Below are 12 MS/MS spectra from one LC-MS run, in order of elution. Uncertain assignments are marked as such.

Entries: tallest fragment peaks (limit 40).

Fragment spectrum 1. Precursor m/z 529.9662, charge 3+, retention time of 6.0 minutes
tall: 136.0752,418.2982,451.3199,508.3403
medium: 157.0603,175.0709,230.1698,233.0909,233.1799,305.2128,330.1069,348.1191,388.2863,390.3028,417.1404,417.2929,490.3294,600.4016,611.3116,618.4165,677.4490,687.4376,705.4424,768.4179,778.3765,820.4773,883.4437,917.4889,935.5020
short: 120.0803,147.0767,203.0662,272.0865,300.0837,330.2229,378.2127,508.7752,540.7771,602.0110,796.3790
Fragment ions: {"y1": 451.32, "y2": 508.34, "y4": 768.42, "y5": 883.44, "b1": 418.30, "b3": 618.42, "b4": 705.44, "b5": 820.48, "b6": 917.49, "y2-H2O": 490.33, "b3-H2O": 600.40, "b4-H2O": 687.44, "a1": 390.30, "a4": 677.45, "int(SS-CO)": 147.08, "int(SS-H2O)": 157.06, "int(SS)": 175.07, "int(SD)": 203.07, "int(SDD(-18.01))": 300.08, "imm(Y)": 136.08, "cleaved tag": 305.21}
Proposed sequence: (+304.21)-ILSSDD(-18.01)YGK(+304.21) - 85% / something unlisted - 15%
Mods: a TMTpro tag on the N-terminus, dehydration on D6 and a TMTpro tag on K9
Intensity explained: 78%
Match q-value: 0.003
Source protein: Spectrin beta chain, non-erythrocytic 1 (SPTBN1, Q01082)
Measured neutral mass: 1586.877 Da

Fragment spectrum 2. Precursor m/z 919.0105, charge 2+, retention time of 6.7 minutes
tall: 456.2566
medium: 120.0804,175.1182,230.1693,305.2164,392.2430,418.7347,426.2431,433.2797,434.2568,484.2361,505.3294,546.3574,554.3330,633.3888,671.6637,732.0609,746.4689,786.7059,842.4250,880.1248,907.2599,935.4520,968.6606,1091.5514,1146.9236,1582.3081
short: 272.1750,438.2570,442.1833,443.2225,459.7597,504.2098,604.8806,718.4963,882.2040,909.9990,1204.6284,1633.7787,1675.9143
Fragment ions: {"y1": 175.12, "y2": 272.18, "y4": 456.26, "y11": 1091.55, "y12": 1204.63, "b1": 392.24, "b2": 505.33, "b3": 633.39, "b4": 746.47, "prec-H2O 2+": 910.00, "cleaved tag": 305.22}
Proposed sequence: (+304.21)-SLQLPASPAPDPSPR - 99%
Mods: a TMTpro tag on the N-terminus
Intensity explained: 52%
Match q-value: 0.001
Source protein: Pleckstrin homology domain-containing family A member 6 (PLEKHA6, Q9Y2H5)
Measured neutral mass: 1836.006 Da

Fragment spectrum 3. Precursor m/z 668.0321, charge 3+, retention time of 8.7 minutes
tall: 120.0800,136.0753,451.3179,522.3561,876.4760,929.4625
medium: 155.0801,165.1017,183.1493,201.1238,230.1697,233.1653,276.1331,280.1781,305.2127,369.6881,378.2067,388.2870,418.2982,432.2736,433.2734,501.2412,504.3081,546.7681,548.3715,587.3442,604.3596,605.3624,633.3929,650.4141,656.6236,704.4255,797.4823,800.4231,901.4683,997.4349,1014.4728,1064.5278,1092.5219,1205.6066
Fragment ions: {"y1": 451.32, "y2": 522.36, "y3": 650.41, "y4": 797.48, "b1": 418.30, "b5": 800.42, "b6": 929.46, "b7": 1092.52, "b8": 1205.61, "y3-NH3": 633.39, "a6": 901.47, "a7": 1064.53, "int(FQ)": 276.13, "imm(F)": 120.08, "imm(Y)": 136.08, "cleaved tag": 305.21}
Proposed sequence: (+304.21)-LND(-18.01)GNEYLFQAK(+304.21) - 85% / something unlisted - 15%
Mods: a TMTpro tag on the N-terminus, dehydration on D3 and a TMTpro tag on K12
Intensity explained: 63%
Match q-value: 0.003
Source protein: Spectrin beta chain, non-erythrocytic 1 (SPTBN1, Q01082)
Measured neutral mass: 2001.074 Da

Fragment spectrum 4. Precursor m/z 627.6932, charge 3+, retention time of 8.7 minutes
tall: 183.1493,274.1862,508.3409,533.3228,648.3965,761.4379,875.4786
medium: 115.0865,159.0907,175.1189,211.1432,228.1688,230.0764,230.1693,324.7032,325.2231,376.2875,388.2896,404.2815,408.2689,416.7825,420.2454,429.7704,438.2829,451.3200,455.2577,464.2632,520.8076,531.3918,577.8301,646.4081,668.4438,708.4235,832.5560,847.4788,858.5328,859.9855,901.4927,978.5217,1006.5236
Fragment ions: {"y1": 451.32, "y2": 508.34, "y5 2+": 438.28, "b1": 404.28, "b2": 533.32, "b3": 646.41, "b4": 761.44, "b5": 875.48, "b6": 1006.52, "y3-NH3": 648.40, "y3-NH3 2+": 324.70, "y5-NH3": 858.53, "y5-NH3 2+": 429.77, "a1": 376.29, "a5": 847.48, "a6": 978.52, "int(PL-CO)": 183.15, "int(PL)": 211.14, "int(DN)": 230.08}
Proposed sequence: (+304.21)-VELDNMPLR(+0.98)GK(+304.21) - 90%
Mods: a TMTpro tag on the N-terminus, citrullination on R9 and a TMTpro tag on K11
Intensity explained: 68%
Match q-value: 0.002
Source protein: Non-POU domain-containing octamer-binding protein (NONO, Q15233)
Measured neutral mass: 1880.058 Da

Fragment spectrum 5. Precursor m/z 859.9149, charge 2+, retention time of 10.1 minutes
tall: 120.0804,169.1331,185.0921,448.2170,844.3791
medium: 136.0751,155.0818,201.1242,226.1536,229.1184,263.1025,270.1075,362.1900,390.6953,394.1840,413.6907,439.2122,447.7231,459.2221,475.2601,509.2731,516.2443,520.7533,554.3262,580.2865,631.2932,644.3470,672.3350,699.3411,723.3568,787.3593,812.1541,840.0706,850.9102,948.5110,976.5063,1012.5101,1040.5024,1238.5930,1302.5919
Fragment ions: {"b2": 509.27, "b3": 672.34, "b4": 787.36, "b5": 844.38, "b7": 1040.50, "b4-CH4SO": 723.36, "b7-CH4SO": 976.51, "a3": 644.35, "a7": 1012.51, "prec-H2O 2+": 850.91, "int(DGP)": 270.11, "imm(Y)": 136.08}
Proposed sequence: (+304.21)-GM(+15.99)YDGPVYEVPAT - 50% / something unlisted - 50%
Measured neutral mass: 1717.815 Da

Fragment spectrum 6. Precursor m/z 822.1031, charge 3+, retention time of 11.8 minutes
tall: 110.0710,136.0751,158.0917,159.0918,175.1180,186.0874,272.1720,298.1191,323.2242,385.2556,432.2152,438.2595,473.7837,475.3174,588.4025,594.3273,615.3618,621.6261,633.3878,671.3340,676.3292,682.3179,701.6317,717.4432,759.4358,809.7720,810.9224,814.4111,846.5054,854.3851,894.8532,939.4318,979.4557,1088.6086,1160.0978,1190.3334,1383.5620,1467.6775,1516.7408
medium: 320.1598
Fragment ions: {"y1": 175.12, "y2": 272.17, "y3": 385.26, "y5": 615.36, "b2": 475.32, "b3": 588.40, "b4": 717.44, "b7": 1088.61, "y1-NH3": 158.09, "imm(W)": 159.09}
Proposed sequence: (+304.21)-GILEQGWQ(+0.98)ADSTTRMVLPR selected as M+1 - 85% / something unlisted - 15%
Mods: a TMTpro tag on the N-terminus and deamidation on Q8
Intensity explained: 29%
Source protein: COP9 signalosome complex subunit 8 (COPS8, Q99627)
Measured neutral mass: 2463.287 Da (M+1 peak)

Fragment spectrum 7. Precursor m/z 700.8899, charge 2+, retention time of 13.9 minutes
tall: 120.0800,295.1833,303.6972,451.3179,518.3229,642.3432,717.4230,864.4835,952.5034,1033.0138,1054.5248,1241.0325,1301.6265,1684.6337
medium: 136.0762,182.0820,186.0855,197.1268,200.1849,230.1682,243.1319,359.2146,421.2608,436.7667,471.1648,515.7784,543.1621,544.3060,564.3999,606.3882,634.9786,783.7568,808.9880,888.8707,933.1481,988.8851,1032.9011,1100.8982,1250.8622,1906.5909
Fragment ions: {"y1": 182.08, "b2": 518.32, "b4": 717.42, "b5": 864.48, "imm(F)": 120.08, "imm(Y)": 136.08}
Proposed sequence: (+304.21)-VNAQFLELY - 95%
Mods: a TMTpro tag on the N-terminus
Intensity explained: 27%
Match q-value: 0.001
Source protein: Kinesin-like protein KIF21A (KIF21A, Q7Z4S6)
Measured neutral mass: 1399.765 Da

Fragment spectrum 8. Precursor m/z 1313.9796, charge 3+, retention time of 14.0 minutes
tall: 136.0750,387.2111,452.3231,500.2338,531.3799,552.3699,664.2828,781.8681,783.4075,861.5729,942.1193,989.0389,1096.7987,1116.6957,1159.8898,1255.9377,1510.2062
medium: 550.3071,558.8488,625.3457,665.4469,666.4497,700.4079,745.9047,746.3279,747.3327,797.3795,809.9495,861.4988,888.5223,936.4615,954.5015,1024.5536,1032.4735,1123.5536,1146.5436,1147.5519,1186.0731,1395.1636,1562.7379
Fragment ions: {"y2": 552.37, "y3": 665.45, "y5": 861.57, "y8": 1116.70, "y8 2+": 558.85, "y16 2+": 954.50, "b8": 1146.54, "imm(Y)": 136.08, "y3 iso1": 666.45, "b8 iso1": 1147.55}
Proposed sequence: (+304.21)-NDYGTSGFSEEVLYYTSGC(+57.02)APSMPASPVLTK(+304.21) selected as M+3 - 60% / something unlisted - 40%
Measured neutral mass: 3938.917 Da (M+3 peak)

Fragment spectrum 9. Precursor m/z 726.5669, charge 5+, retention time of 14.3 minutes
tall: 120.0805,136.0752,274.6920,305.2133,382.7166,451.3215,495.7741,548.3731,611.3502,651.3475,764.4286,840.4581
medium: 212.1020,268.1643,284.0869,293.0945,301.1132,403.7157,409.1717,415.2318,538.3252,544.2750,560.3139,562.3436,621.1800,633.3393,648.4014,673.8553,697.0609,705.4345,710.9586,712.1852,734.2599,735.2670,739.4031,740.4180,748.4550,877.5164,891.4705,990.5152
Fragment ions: {"y1": 451.32, "y2": 611.35, "y3": 739.40, "y4": 840.46, "b3": 651.35, "b4": 764.43, "b5": 877.52, "b3-H2O": 633.34, "int(NGE)": 301.11, "imm(F)": 120.08, "imm(Y)": 136.08, "cleaved tag": 305.21}
Proposed sequence: (+304.21)-MNTLLANGEVP(+15.99)GLFEGDEYATLMTQC(+57.02)K(+304.21) selected as M+2 - 60% / (+304.21)-MNTLLANGEVPGLFEGDEYATLM(+15.99)TQC(+57.02)K(+304.21) selected as M+2 - 25%
Same sequence; the site is what is uncertain.
Source protein: Cytoplasmic dynein 1 heavy chain 1 (DYNC1H1, Q14204)
Measured neutral mass: 3627.798 Da (M+2 peak)

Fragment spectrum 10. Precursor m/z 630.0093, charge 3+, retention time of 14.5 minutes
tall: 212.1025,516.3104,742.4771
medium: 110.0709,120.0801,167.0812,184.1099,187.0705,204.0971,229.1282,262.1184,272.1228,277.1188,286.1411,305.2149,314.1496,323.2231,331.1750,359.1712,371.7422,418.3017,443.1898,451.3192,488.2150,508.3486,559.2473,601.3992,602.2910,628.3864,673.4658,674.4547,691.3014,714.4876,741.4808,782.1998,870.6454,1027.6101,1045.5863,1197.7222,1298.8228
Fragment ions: {"y2": 204.10, "y6": 691.30, "b3": 516.31, "b5": 742.48, "b8": 1027.61, "b10": 1197.72, "y2-NH3": 187.07, "a5": 714.49, "int(GDV)": 272.12, "int(LGD)": 286.14, "int(PNF)": 359.17, "int(PNFE)": 488.22, "int(PNFEA)": 559.25, "imm(F)": 120.08, "cleaved tag": 305.21}
Proposed sequence: (+304.21)-PGGLLLGDVAPNFEAN - 80% / something unlisted - 20%
Measured neutral mass: 1887.006 Da

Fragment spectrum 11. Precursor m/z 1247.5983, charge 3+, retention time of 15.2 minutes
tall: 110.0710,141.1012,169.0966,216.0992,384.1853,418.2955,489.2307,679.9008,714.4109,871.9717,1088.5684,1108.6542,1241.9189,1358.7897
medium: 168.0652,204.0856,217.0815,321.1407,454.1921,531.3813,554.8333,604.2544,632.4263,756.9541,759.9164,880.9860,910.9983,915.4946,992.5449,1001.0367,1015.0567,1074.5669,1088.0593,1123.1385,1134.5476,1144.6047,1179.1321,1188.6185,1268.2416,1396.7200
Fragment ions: {"y3": 321.14, "y5": 489.23, "y6": 604.25, "b1": 418.30, "b2": 531.38, "b3": 632.43, "b7": 1108.65, "b9": 1358.79, "b9 2+": 679.90, "b10 2+": 759.92, "b12 2+": 880.99, "b16 2+": 1088.06, "b17 2+": 1144.60, "b22 2+": 1396.72, "y2-H2O": 216.10, "y2-NH3": 217.08, "b12-H2O 2+": 871.97, "b13-H2O 2+": 915.49, "b18-H2O 2+": 1179.13, "int(PA-CO)": 141.10, "int(PA)": 169.10, "int(PASQ)": 384.19, "imm(H)": 110.07, "b16 2+ iso1": 1088.57}
Proposed sequence: (+304.21)-LITSFLELHC(+57.02)LESPTELSQSSDSEAGDPASQS selected as M+1 - 90%
Mods: a TMTpro tag on the N-terminus and carbamidomethylation on C10
Intensity explained: 69%
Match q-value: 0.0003
Source protein: Cytochrome b-245 chaperone 1 (CYBC1, Q9BQA9)
Measured neutral mass: 3739.773 Da (M+1 peak)

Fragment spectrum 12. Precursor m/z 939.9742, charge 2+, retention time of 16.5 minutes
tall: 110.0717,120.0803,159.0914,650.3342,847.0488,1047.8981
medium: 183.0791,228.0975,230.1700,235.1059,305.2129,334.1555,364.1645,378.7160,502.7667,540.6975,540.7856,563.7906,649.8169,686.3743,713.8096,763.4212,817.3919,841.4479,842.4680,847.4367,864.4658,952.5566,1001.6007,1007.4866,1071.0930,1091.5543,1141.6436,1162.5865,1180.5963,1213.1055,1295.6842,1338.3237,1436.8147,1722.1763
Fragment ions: {"b3": 650.33, "b4": 763.42, "b5": 864.47, "b9": 1180.60, "b8-H2O": 1091.55, "b9-H2O": 1162.59, "imm(F)": 120.08, "imm(W)": 159.09, "cleaved tag": 305.21}
Proposed sequence: (+304.21)-SEEITTGSAWFSFL - 70% / something unlisted - 30%
Measured neutral mass: 1877.934 Da

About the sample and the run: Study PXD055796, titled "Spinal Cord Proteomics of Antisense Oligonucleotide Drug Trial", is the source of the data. In terms of species, the sample is from Homo sapiens. Post-mortem spinal cord tissue from C9orf72 ALS patients treated with the antisense oligonucleotide BIIB078, untreated C9orf72 ALS cases and controls was profiled by global proteomics to assess target engagement and proteome changes. Samples were TMT-multiplexed in two batches, each fractionated offline by high-pH reversed-phase chromatography. Experimental condition: run type: fraction series; material: spinal cord tissue; extract: high-pH reversed-phase peptide fraction; fraction: 87. Digestion enzyme: trypsin. The spectra come from Orbitrap Astral, and fragmentation was by HCD.